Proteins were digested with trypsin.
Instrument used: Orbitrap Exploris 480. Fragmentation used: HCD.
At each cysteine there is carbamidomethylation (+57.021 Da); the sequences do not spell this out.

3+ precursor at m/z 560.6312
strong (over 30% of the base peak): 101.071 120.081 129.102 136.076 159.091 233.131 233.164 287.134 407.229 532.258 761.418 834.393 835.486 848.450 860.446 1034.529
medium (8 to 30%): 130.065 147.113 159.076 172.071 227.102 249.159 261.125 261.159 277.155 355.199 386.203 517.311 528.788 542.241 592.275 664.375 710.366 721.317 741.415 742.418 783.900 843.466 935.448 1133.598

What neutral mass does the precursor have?
Multiplying (m/z − 1.00728) by 3 gives a neutral mass of 1678.872 Da.

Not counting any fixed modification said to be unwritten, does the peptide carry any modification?
No, none.

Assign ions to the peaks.
147.11 (y1 +K), 407.23 (y3 +PY), 761.42 (y6 +PEK), 848.45 (y7 +S), 1034.53 (y8 +W), 1133.60 (y9 +V), 710.37 (y12^2 +SAQ), 783.90 (y13^2 +F), 261.16 (b2 +IF), 129.10 (y1-H2O), 517.31 (y4-H2O), 233.16 (a2), 159.08 (SA internal), 227.10 (PE internal), 261.13 (PY internal), 287.13 (SAQ internal), 355.20 (PEK internal), 386.20 (SAQV internal), 101.07 (imm Q), 120.08 (imm F), 136.08 (imm Y), 159.09 (imm W)

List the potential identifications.
IFSAQVWSPEKPYK
Estimated confidence: 99%

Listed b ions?
b2.

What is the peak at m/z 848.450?
m/z 848.450 = y7; the last 7 residues (SPEKPYK), charge 1+.

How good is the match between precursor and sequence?
Against the calculated m/z of 560.6312, the error is -0.1 ppm.

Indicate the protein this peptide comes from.
1,4-alpha-glucan branching enzyme (DWX27_04635, A0AAQ0LPH2, Bacteroides intestinalis), residues 142 to 155; the same sequence is also encoded elsewhere (other genes: 1).